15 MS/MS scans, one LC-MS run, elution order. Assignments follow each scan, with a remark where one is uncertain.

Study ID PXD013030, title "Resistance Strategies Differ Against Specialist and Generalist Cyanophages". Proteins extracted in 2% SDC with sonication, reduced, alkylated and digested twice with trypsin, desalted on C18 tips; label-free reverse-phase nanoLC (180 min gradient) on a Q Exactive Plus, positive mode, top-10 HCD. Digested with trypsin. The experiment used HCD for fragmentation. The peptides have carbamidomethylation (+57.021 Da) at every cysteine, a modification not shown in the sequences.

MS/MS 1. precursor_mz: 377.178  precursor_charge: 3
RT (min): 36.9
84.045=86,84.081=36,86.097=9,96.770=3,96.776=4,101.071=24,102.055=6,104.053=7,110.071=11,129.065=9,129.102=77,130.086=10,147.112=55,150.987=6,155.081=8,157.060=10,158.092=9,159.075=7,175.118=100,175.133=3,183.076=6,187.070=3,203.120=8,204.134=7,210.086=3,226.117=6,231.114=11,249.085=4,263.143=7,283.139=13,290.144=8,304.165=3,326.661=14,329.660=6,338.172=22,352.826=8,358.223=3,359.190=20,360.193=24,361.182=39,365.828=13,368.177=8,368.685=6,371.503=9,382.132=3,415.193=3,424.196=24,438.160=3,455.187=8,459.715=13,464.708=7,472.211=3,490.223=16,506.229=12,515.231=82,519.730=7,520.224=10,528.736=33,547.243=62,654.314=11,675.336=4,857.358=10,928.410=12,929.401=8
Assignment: no confident match
Measured neutral mass: 1128.512 Da

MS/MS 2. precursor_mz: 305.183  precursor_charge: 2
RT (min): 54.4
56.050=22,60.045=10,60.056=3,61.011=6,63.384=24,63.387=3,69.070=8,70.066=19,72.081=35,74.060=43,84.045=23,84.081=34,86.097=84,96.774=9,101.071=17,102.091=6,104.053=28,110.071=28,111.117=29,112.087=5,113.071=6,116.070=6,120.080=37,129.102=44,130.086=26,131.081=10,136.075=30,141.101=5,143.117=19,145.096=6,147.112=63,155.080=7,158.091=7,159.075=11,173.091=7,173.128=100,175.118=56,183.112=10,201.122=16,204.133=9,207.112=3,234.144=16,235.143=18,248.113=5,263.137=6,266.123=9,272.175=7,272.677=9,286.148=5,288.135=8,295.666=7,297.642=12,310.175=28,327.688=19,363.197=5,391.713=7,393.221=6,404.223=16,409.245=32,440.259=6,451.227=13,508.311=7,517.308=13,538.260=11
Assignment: not identified
Measured neutral mass: 608.351 Da

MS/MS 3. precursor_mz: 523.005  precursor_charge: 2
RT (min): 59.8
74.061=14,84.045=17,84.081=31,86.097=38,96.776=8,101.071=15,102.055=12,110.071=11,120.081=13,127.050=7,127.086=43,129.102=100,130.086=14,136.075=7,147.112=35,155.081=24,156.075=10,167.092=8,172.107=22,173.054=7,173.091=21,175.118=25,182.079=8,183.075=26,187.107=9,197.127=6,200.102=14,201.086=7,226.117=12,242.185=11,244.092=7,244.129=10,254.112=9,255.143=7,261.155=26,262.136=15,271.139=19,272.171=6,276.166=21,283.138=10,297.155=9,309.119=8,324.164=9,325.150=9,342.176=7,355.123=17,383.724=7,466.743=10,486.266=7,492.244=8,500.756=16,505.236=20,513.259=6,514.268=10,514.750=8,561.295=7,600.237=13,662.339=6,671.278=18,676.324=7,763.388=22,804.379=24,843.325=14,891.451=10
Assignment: unknown
Measured neutral mass: 1043.995 Da

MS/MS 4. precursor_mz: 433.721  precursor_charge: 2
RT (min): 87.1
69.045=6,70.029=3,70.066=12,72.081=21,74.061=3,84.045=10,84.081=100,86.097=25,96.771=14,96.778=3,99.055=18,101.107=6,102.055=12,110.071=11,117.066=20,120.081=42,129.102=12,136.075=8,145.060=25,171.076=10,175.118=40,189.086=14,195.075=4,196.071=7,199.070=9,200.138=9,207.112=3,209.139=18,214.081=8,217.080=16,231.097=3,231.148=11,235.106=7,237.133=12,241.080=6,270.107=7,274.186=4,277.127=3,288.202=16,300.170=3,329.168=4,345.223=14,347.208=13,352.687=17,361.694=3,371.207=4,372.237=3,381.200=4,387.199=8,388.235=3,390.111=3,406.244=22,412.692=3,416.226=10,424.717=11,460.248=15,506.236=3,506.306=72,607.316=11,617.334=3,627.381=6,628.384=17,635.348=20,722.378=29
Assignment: GSSEAFIR (likely, 75%); alternatively something unlisted (unlikely, 25%)
Measured neutral mass: 865.427 Da
Assignments: 84.045 (imm E-H2O); 86.097 (imm L/I); 102.055 (imm E); 117.066 (a2); 120.081 (imm F); 145.060 (b2); 175.118 (y1); 214.081 (b3-H2O); 288.202 (y2); 352.687 (y6-H2O(2+)); 361.694 (y6(2+)); 424.717 (prec-H2O(2+)); 506.306 (y4); 617.334 (y5-H2O); 635.348 (y5); 722.378 (y6)

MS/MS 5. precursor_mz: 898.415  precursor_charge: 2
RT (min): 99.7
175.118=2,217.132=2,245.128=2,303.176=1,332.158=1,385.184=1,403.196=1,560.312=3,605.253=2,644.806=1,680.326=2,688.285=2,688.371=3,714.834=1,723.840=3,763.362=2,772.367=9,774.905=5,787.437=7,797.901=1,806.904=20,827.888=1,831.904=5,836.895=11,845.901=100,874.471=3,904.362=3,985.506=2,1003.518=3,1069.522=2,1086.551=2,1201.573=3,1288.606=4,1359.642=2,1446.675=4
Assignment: no peptide assigned
Measured neutral mass: 1794.815 Da

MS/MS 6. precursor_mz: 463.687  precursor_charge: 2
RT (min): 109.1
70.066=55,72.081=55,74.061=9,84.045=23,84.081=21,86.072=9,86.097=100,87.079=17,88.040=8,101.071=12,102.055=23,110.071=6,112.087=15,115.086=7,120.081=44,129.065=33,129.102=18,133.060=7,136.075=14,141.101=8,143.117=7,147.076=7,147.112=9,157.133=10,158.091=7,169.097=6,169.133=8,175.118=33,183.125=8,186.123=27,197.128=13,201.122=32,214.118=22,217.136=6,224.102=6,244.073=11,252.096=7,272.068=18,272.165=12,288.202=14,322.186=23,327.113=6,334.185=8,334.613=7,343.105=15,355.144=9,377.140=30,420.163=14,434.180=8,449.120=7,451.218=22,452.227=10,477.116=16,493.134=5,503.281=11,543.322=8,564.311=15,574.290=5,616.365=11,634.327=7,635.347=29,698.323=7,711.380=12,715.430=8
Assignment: none found
Measured neutral mass: 925.359 Da

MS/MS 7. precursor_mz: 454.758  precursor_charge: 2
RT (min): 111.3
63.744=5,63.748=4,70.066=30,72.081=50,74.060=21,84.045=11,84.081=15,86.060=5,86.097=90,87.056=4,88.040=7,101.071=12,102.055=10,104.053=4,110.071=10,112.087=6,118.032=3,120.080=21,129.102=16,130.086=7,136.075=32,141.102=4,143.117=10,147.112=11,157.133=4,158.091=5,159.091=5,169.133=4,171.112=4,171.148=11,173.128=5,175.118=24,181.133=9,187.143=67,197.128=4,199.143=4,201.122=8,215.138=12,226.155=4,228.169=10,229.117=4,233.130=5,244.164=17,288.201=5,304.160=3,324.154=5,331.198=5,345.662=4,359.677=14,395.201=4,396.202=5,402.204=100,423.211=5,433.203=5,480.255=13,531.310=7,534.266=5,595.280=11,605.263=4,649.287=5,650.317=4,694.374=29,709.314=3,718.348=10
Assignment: TLYSLSPK (probable, 85%); alternatively something unlisted (unlikely, 15%)
Measured neutral mass: 907.501 Da
Assignments: 70.066 (imm P); 74.060 (a1); 84.081 (imm K-NH3); 86.097 (imm L/I); 129.102 (y1-H2O); 130.086 (y1-NH3); 136.075 (imm Y); 147.112 (y1); 187.143 (a2); 197.128 (b2-H2O); 215.138 (b2); 226.155 (y2-H2O); 244.164 (y2); 331.198 (y3); 531.310 (y5); 694.374 (y6)

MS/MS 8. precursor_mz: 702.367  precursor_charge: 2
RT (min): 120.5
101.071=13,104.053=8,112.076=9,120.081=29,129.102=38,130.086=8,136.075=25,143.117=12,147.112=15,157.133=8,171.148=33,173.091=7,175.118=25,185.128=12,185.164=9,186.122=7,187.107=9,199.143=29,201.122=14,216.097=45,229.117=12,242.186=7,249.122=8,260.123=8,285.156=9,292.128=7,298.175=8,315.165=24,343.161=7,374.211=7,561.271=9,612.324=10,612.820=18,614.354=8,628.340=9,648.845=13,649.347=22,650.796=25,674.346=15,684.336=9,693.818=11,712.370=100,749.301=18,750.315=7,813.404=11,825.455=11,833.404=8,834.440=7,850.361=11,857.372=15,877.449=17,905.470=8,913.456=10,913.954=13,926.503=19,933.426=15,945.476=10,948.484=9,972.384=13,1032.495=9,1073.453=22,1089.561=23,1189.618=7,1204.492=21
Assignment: SQVYTIPSPGAQR (confident, 98%)
Measured neutral mass: 1402.719 Da
Assignments: 101.071 (imm Q); 136.075 (imm Y); 175.118 (y1); 216.097 (b2); 298.175 (internal IPS); 315.165 (b3); 374.211 (y3); 674.346 (b6-H2O); 712.370 (y7); 825.455 (y8); 926.503 (y9); 1089.561 (y10)

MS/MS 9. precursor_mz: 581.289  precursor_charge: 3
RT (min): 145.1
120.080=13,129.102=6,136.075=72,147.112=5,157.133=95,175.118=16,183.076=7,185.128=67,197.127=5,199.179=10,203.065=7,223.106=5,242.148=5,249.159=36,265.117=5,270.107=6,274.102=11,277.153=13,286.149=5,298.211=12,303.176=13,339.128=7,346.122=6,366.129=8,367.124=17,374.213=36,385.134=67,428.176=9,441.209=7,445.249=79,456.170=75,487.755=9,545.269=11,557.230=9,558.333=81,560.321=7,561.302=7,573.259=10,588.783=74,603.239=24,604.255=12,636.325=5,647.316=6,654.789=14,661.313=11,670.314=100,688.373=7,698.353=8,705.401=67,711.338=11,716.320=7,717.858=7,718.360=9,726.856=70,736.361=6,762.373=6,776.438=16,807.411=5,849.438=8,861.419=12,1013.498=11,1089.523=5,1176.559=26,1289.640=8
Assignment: no confident match
Measured neutral mass: 1740.845 Da

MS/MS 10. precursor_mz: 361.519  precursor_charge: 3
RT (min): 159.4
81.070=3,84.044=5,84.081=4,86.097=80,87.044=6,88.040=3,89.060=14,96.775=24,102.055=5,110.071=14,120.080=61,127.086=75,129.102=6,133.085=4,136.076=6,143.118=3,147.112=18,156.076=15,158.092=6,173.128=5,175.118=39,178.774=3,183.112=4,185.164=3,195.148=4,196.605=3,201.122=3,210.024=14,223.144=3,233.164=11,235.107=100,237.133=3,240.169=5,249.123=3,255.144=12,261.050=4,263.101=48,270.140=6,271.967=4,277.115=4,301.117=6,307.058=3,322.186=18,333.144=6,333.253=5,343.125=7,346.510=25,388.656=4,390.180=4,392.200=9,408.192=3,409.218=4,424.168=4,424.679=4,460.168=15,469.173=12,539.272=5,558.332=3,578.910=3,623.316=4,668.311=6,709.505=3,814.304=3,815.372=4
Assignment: none found
Measured neutral mass: 1081.535 Da

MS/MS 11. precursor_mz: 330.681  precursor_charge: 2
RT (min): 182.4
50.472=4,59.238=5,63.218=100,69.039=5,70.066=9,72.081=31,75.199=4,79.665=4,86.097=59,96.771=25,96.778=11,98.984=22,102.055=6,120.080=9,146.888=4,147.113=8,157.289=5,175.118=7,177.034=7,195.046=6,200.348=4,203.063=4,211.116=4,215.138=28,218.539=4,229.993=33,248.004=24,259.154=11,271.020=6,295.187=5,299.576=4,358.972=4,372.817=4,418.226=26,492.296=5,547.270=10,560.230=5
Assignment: unidentified
Measured neutral mass: 659.347 Da

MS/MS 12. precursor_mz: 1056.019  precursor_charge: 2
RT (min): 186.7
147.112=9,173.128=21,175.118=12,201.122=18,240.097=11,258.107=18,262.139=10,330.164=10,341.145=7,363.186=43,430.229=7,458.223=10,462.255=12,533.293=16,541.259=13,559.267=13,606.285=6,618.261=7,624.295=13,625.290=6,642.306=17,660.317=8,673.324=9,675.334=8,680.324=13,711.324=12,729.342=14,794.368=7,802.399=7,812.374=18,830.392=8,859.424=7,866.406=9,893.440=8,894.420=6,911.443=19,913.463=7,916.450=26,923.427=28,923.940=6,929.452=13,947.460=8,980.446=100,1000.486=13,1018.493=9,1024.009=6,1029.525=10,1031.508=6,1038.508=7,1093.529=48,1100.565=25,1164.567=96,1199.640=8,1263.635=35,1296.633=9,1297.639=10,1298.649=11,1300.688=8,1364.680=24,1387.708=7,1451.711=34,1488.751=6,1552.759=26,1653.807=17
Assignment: unidentified
Measured neutral mass: 2110.023 Da

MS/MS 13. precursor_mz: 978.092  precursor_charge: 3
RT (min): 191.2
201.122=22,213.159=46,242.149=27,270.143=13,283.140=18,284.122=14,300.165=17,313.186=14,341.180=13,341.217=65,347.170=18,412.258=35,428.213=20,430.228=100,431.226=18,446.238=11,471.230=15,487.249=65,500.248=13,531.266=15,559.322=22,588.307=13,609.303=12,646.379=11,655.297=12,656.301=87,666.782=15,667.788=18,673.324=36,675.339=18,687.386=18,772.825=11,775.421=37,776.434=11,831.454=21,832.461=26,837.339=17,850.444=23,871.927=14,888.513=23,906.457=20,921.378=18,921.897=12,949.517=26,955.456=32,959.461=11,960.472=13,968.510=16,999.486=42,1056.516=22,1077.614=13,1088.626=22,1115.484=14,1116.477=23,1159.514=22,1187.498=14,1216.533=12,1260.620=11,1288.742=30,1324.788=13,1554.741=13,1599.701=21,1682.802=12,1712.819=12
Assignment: unknown
Measured neutral mass: 2931.254 Da

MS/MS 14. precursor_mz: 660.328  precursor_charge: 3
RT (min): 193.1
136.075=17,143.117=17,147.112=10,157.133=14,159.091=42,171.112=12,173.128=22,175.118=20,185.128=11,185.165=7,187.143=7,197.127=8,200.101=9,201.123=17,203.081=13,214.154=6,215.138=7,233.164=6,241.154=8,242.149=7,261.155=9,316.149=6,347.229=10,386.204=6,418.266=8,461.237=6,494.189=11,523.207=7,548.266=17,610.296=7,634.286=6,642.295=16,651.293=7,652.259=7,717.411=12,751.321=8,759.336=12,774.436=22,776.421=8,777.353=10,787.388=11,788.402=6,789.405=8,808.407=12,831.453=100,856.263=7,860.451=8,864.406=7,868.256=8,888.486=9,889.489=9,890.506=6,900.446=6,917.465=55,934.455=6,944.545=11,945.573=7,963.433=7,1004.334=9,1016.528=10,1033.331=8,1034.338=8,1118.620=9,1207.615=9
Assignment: QGSATFGQWVGAQLSAENK (probable, 90%)
Measured neutral mass: 1977.962 Da
Assignments: 147.112 (y1); 159.091 (imm W); 261.155 (y2); 386.204 (y7-H2O(2+)); 461.237 (y4); 548.266 (y5); 759.336 (b8-H2O); 777.353 (b8); 789.405 (y7); 860.451 (y8); 900.446 (y9-NH3); 917.465 (y9); 963.433 (b9); 1016.528 (y10)

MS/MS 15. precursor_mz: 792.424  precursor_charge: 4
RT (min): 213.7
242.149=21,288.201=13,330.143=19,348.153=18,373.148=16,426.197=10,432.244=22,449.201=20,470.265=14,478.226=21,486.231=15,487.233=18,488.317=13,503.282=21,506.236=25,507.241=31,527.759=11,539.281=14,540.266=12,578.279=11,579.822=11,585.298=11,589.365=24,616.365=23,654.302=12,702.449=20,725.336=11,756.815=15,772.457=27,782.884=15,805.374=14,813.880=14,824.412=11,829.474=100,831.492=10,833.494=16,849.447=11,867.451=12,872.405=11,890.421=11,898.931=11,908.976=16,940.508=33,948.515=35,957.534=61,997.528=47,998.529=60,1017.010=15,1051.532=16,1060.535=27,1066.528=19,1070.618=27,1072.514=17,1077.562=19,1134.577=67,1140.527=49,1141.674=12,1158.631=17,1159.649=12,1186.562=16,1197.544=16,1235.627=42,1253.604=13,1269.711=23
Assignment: unidentified
Measured neutral mass: 3165.667 Da